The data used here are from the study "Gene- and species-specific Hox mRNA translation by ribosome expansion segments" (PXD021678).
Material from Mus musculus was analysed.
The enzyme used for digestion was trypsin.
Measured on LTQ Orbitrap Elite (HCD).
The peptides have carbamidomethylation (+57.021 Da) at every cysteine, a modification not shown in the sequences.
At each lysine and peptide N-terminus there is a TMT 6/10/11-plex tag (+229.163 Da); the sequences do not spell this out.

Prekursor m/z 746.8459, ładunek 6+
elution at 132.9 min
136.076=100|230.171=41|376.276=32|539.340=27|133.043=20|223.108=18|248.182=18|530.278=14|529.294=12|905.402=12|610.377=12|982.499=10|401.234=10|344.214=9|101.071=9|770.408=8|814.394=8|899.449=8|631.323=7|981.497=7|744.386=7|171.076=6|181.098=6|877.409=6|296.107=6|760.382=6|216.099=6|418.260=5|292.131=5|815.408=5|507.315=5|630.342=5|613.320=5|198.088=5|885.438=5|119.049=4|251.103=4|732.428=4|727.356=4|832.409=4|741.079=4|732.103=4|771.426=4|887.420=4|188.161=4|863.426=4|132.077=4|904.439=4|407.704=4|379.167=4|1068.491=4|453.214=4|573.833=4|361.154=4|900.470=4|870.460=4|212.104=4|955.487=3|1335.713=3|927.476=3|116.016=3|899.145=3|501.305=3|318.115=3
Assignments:
y_1 +K	376.276
y_2 +Y	539.340
y_3 +A	610.377
y_4 +C	770.408
y_5 +N[+0.9840]	885.438
y_19^3	899.449
b_1 +N	344.214
b_2 +G	401.234
b_3 +Q	529.294
b_4 +T	630.342
b_5 +N	744.386
b_4-NH3	613.320
b_5-NH3	727.356
int TN-H2O	198.088
int TN	216.099
int SY-CO	223.108
int SY	251.103
int YQ	292.131
immonium Q	101.071
immonium C(cam)	133.043
immonium Y	136.076
whole tag	230.171
Candidate peptides:
1. NGQTNCYQSYSTM[+15.9949]SITDCRETGSSKYPN[+0.9840]CAYK (tentative)
2. NGQ[+0.9840]TNCYQSYSTM[+15.9949]SITDCRETGSSKYPNCAYK (doubtful)
3. NGQTN[+0.9840]CYQSYSTM[+15.9949]SITDCRETGSSKYPNCAYK (doubtful)
Localization is not certain.